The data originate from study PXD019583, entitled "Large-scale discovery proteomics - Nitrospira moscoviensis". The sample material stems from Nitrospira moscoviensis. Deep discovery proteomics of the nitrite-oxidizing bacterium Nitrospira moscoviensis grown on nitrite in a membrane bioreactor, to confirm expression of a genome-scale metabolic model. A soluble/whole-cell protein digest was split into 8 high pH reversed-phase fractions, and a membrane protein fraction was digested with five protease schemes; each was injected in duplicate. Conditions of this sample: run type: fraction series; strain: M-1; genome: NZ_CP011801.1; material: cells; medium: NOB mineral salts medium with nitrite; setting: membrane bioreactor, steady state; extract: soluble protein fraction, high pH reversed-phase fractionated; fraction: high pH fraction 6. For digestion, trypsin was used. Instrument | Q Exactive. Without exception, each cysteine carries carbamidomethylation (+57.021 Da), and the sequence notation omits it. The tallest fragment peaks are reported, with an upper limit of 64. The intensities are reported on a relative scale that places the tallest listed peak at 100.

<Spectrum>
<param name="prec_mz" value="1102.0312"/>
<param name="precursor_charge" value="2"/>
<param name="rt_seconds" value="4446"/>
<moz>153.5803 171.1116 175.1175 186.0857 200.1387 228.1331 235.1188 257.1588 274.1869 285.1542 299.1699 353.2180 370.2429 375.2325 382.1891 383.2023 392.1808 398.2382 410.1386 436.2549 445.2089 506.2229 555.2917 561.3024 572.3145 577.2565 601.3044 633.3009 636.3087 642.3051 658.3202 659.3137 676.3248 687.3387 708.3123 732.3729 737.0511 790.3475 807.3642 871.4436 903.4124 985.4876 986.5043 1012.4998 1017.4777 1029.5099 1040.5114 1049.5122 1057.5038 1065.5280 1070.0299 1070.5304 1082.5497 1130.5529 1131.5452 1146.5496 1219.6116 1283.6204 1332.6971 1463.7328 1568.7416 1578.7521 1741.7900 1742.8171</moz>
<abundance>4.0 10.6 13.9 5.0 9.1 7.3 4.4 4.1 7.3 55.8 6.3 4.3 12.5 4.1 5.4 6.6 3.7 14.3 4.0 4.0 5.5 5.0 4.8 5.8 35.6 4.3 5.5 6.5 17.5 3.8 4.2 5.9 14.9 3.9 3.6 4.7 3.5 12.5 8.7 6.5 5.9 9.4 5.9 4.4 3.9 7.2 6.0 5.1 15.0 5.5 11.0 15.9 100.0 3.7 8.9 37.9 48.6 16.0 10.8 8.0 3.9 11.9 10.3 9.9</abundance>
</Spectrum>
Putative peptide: VANLYDMIHPNALDNM[+15.9949]TVR - 99%
Molecular formula: C94H151N27O30S2
Monoisotopic mass: 2202.0562 Da
Mass error: -3.8 ppm
Bond coverage: 12 of 18
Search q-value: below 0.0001
Precursor neutral mass: 2202.048 Da
Order not shown by the fragments: V1-A2, P10-D14, N15-M16
Assignments: 175.12 is y1, 274.19 is y2, 375.23 is y3, 636.31 is y5, 1146.55 is y10, 642.31 is y11++, 903.41 is y15++, 171.11 is b2, 285.15 is b3, 398.24 is b4, 561.30 is b5, 676.32 is b6, 807.36 is b7, 1057.50 is b9, 572.31 is y5-CH4SO, 687.34 is y6-CH4SO, 1082.55 is y10-CH4SO, 1219.61 is y11-CH4SO, 633.30 is y11-H2O++, 1332.70 is y12-CH4SO, 1463.73 is y13-CH4SO, 1578.75 is y14-CH4SO, 658.32 is b6-H2O, 257.16 is a3, 370.24 is a4, 1029.51 is a9, 1070.03 is precursor-CH4SO++, 299.17 is int(ANL), 382.19 is int(MIH), 392.18 is int(LYD), 410.14 is int(YDM), 506.22 is int(NLYD), 1070.53 is precursor-CH4SO++ isotope